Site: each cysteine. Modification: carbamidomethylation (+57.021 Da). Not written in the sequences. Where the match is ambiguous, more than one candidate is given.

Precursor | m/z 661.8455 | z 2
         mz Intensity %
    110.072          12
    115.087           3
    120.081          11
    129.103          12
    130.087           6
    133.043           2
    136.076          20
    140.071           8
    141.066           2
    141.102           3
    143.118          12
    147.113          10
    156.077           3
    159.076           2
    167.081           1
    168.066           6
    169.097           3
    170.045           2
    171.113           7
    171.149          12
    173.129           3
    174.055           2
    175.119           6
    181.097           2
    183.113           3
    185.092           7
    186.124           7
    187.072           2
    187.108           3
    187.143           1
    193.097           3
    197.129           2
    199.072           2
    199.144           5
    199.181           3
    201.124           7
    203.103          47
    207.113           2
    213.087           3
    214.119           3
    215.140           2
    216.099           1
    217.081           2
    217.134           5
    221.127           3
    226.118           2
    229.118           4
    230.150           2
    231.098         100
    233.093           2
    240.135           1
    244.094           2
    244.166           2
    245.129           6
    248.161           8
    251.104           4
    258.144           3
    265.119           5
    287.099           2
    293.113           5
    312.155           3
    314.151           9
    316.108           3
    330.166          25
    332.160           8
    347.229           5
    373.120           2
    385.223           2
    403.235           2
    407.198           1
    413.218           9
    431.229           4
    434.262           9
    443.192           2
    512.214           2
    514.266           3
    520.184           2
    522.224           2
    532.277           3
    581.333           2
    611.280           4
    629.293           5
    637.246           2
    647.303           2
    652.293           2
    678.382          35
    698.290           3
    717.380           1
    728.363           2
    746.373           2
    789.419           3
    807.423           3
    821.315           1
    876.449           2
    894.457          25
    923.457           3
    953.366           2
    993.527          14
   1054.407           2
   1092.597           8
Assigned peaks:
231.098 → b2
203.103 → a2
678.382 → y6
330.166 → b3
894.457 → y8
993.527 → y9
129.103 → y1-H2O
171.149 → VV-CO internal
120.081 → imm(F)
147.113 → y1
434.262 → y4
314.151 → PFS-H2O internal
1092.597 → y10
332.160 → PFS internal
248.161 → y2
201.124 → VT internal
130.087 → y1-NH3
245.129 → PF internal
199.144 → VV internal
217.134 → PF-CO internal
347.229 → y3
431.229 → PFSV internal
229.118 → EV internal
532.277 → PFSVT internal
169.097 → VS-H2O internal
807.423 → y7
789.419 → y7-H2O
312.155 → b3-H2O
173.129 → VT-CO internal
187.108 → VS internal
213.087 → b2-H2O
183.113 → VT-H2O internal
217.081 → SE internal
876.449 → y8-H2O
199.072 → SE-H2O internal
230.150 → y2-H2O
581.333 → y5
Plausible peptides:
#1 TEVVSEPFSVTK, high
Modifications: none; Precursor mass error: -0.1 ppm; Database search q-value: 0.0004; Observed mass: 1321.676 Da; Stretches of unproven order: T1-E2

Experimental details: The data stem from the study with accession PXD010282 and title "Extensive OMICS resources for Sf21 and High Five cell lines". The study covers Spodoptera frugiperda and Trichoplusia ni. Conditions of this sample: strain: Sf21; material: cells; extract: tryptic peptides, high pH reversed-phase prefractionated; method: MaxQuant Andromeda peak list, HCD FTMS. Digestion was done with trypsin. Fragment m/z values are singly charged equivalents where a charge could be assigned, and as recorded otherwise.